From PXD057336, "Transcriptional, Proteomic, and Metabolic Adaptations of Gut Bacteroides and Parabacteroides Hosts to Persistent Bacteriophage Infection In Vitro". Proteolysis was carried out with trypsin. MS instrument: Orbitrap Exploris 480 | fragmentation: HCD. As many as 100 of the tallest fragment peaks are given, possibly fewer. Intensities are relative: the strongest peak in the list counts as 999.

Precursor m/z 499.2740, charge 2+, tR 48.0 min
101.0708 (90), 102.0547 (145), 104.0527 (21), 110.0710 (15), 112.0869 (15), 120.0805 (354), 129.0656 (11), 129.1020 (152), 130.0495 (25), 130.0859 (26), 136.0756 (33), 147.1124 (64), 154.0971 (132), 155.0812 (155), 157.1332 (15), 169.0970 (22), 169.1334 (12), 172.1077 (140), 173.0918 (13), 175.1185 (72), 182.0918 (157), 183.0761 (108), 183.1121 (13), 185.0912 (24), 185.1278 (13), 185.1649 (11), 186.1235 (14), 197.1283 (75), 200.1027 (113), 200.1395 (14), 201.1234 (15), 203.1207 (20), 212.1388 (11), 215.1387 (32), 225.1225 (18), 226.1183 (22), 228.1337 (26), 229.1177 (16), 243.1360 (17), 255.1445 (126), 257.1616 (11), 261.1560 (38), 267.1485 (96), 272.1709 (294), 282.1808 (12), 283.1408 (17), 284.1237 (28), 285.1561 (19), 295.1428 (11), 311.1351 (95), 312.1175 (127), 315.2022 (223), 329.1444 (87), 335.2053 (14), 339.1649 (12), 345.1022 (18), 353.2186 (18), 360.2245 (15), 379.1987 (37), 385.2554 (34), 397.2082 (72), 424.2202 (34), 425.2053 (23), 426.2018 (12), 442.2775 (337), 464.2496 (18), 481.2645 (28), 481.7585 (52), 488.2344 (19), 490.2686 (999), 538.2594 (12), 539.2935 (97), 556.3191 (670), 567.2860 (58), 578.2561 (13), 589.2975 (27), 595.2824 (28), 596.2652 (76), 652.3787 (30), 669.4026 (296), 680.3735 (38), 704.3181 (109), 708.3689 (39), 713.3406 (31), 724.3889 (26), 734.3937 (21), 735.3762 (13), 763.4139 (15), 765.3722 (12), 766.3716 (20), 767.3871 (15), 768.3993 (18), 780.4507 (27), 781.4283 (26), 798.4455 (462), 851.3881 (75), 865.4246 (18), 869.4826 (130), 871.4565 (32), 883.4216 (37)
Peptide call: QAEINGLPR (0.50) / QAELNGLPR (0.50)
Observed mass: 996.533 Da
Peak identities, assuming the first: 101.0708 -> a1; 102.0547 -> imm E; 112.0869 -> imm R-NH3; 172.1077 -> a2; 175.1185 -> y1; 182.0918 -> b2-H2O; 183.0761 -> b2-NH3; 200.1027 -> b2; 200.1395 -> int(IN-CO); 228.1337 -> int(IN); 255.1445 -> y2-NH3; 272.1709 -> y2; 285.1561 -> int(ING); 311.1351 -> b3-H2O; 312.1175 -> b3-NH3; 329.1444 -> b3; 335.2053 -> y6(2+); 385.2554 -> y3; 424.2202 -> b4-H2O; 425.2053 -> b4-NH3; 442.2775 -> y4; 490.2686 -> precursor-H2O(2+); 538.2594 -> b5-H2O; 539.2935 -> y5-NH3; 556.3191 -> y5; 595.2824 -> b6-H2O; 596.2652 -> b6-NH3; 652.3787 -> y6-NH3; 669.4026 -> y6; 708.3689 -> b7-H2O; 798.4455 -> y7; 869.4826 -> y8
Probably co-isolated: FFDNDVNK, 2+, precursor 499.73. Ions: 147.1124 -> y1; 261.1560 -> y2; 295.1428 -> b2; 360.2245 -> y3; 589.2975 -> y5; 704.3181 -> y6; 851.3881 -> y7